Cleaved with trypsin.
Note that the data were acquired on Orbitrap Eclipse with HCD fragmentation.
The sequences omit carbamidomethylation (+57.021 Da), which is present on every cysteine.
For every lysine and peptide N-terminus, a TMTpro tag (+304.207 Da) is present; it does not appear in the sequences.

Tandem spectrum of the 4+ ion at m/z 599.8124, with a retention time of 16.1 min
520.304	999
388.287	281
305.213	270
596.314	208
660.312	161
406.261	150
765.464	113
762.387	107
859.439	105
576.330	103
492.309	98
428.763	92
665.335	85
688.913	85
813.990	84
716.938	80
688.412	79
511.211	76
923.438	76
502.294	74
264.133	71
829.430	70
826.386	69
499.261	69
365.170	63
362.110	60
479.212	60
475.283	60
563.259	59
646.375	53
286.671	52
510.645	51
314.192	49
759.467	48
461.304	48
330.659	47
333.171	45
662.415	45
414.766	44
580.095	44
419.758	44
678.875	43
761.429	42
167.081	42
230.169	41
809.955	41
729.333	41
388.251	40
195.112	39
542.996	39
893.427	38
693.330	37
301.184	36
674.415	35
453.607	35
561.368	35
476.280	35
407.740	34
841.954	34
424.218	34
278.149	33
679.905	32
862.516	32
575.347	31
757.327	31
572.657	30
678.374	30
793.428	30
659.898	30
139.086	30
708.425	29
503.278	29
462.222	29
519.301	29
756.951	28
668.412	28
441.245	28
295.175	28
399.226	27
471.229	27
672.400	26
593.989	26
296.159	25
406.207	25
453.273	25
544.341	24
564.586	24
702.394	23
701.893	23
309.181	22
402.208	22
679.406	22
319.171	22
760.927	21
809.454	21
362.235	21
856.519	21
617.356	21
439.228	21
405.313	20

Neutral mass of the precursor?
That works out to 2395.220 Da: (m/z − 1.00728) × 4.

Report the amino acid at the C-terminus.
Arginine, R.

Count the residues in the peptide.
Peptide length = 16 residues.

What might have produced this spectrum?
1. TNPPTQKPPS[Phospho]PPM[Oxidation]SGR (99%)

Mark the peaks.
319.171: y3; 563.259: y5; 660.312: y6; 330.659: y6++; 511.211: y9++; 406.261: b1; 520.304: b2; 617.356: b3; 688.412: b7++; 402.208: y4-CH4SO; 499.261: y5-CH4SO; 596.314: y6-CH4SO; 729.333: y7-H3PO4; 365.170: y7-H3PO4++; 826.386: y8-H3PO4; 923.438: y9-H3PO4; 462.222: y9-H3PO4++; 479.212: y9-CH4SO++; 678.374: y10-H3PO4++; 502.294: b2-H2O; 503.278: b2-NH3; 679.406: b7-H2O++; 679.905: b7-NH3++; 492.309: a2; 278.149: int(PPT-H2O); 296.159: int(PPT); 362.110: int(PPS[Phospho]); 424.218: int(PPTQ); 662.415: int(TQK); 759.467: int(PTQK); 856.519: int(PPTQK); 305.213: intact tag; 678.875: y10-H3PO4++ isotope; 688.913: b7++ isotope

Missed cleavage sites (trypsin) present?
No, none.